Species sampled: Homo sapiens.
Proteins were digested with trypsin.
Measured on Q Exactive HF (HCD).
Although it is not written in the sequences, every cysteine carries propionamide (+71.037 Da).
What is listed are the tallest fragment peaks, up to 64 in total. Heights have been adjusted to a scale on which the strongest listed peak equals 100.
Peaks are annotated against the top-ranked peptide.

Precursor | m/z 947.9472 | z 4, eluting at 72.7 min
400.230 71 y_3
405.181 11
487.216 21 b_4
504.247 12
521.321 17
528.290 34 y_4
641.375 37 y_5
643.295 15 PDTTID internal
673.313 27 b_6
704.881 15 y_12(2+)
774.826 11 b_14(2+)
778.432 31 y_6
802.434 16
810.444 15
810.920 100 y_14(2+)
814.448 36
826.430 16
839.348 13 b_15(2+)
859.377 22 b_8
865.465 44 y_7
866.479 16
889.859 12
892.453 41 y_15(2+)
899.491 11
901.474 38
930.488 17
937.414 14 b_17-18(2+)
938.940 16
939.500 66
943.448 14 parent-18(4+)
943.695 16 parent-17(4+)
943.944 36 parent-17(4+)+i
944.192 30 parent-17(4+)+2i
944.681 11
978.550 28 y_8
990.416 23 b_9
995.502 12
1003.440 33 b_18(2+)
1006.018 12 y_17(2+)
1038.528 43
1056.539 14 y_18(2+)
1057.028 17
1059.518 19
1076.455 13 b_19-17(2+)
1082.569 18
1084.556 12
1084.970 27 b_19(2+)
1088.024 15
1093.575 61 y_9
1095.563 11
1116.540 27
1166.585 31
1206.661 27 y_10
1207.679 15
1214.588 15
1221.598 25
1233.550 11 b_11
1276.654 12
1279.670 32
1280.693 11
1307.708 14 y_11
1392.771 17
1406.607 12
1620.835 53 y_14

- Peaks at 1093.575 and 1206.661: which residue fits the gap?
  A residue mass of 113.084, that of leucine or isoleucine (L/I), matches the observed gap of 113.086.

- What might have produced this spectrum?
  KDQDSVGEMKDEGEETLNYPDTTIDLSHLQPQR
ID confidence: 0.99

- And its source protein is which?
  Ribosome quality control complex subunit NEMF (NEMF, O60524), residues 759 to 791.

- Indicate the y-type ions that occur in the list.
  y3, y4, y5, y6, y7, y8, y9, y10, y11, y12, y14, y15, y17 and y18.

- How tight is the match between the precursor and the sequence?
  Compared with the calculated m/z (947.9443), the error amounts to +3.0 ppm.

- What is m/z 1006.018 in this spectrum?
  The ion y_17(2+) gives the peak at m/z 1006.018; it corresponds to the last 17 residues (LNYPDTTIDLSHLQPQR), charge 2+.